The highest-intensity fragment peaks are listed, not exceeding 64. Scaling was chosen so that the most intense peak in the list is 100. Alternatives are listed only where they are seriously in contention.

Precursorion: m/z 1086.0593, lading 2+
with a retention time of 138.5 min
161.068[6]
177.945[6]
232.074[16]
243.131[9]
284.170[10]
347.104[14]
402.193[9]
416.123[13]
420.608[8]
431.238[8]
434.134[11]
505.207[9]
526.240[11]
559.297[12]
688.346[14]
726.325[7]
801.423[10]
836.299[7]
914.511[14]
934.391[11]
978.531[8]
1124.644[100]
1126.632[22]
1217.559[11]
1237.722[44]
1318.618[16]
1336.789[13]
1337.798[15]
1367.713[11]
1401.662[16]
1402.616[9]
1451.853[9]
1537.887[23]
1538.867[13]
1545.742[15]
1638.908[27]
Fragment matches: y2 +HK 284.170, y3 +F 431.238, y4 +Q 559.297, y5 +E 688.346, y6 +L 801.423, y7 +L 914.511, y9 +PL 1124.644, y10 +L 1237.722, y11 +V 1336.789, y13 +SN 1537.887, y14 +T 1638.908, b2 +AC(cam) 232.074, b3 +D 347.104, b4 +S 434.134, b9 934.391, b4-H2O 416.123, internal LE 243.131, y11+i 1337.798
Peptide matches:
- AC(cam)DSVTSNVLPLLLEQFHK (confidence 99%)
Monoisotopic mass: 2170.1092 Da
Precursor error: -2.4 ppm
Bond coverage: 14 of 18
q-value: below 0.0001
From protein: MMS19 nucleotide excision repair protein homolog (MMS19, Q96T76)
Protein positions: 385-403
Protein's organism: Homo sapiens
Precursor neutral mass: 2170.104 Da
Stretches of unproven order: A1-C2, S7-N8, P11-L12, H18-K19

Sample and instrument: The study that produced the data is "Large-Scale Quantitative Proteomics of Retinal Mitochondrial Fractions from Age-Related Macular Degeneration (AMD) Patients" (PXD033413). Biological source: Homo sapiens. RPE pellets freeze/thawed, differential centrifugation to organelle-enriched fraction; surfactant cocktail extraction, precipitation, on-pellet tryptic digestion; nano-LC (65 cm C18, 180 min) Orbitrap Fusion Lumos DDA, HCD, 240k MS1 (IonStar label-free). The sample: material: retinal pigment epithelium, organelle-enriched fraction; clinical group: early AMD (Minnesota Grading System stage 2). Proteolytic enzyme: trypsin. Acquired on Orbitrap Fusion Lumos.